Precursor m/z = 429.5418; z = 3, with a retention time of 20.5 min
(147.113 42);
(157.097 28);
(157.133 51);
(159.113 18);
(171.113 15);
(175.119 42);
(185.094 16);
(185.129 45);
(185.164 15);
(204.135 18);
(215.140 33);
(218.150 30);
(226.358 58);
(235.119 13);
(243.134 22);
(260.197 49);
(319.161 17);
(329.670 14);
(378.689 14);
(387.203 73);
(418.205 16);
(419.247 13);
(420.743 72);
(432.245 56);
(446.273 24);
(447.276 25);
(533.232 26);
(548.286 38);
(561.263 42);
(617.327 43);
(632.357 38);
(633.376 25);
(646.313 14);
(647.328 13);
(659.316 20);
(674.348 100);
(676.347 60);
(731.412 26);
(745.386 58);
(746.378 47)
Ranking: {"PHYGSVLDNER": "fairly confident, 90%"}
PTMs: none
Calculated mass: 1285.6051 Da
Cleavages seen: 6 of 10
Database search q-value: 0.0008
Protein match: Ras GTPase-activating-like protein IQGAP1 (IQGAP1, P46940)
Position in protein: 15-25
Taxon: Homo sapiens
Stretches of unproven order: P1-H2, Y3-S5, N9-E10
Marked peaks:
  745.39 y6
  175.12 y1
  533.23 y4
  418.21 y3
  646.31 y5
  235.12 b2

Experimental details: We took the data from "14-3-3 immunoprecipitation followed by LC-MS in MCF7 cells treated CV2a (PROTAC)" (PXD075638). Species sampled: Homo sapiens. Recorded for this sample: strain: MCF7; material: cells; extract: pan-14-3-3 immunoprecipitation. Digestion enzyme: trypsin. Setup: Orbitrap Exploris 480, HCD.